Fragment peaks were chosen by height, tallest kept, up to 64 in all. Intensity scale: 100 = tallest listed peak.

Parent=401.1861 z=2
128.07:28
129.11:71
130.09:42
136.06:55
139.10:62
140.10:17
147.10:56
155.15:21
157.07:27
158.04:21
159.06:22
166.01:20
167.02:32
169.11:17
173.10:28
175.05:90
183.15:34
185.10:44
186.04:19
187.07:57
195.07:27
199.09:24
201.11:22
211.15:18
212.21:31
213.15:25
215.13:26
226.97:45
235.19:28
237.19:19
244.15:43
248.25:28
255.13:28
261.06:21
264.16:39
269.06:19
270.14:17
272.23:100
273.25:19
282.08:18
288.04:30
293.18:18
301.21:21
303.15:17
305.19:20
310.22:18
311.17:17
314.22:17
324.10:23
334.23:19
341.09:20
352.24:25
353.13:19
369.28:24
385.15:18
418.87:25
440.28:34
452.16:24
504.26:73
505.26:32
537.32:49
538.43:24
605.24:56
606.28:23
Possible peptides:
#1 S[+79.9663]PPAPPR: very strong, 99%
Elemental formula: C32H53N10O12P
Theoretical neutral mass: 800.3582 Da
Error: -0.7 ppm
Measured neutral mass: 800.358 Da
Stretches of unproven order: S1-P2
Fragment annotation: 272.23 is y2+ | 175.05 is y1+ | 537.32 is y5+ | 264.16 is b3-H3PO4+ | 440.28 is y4+ | 167.02 is b2-H3PO4+ | 157.07 is y1-H2O+ | 369.28 is y3+ | 237.19 is a2+ | 334.23 is a3+

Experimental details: This sample is of Mus musculus origin. For these measurements the instrument was Orbitrap Fusion Lumos. MS2 resolution: low (0.5 m/z tolerance).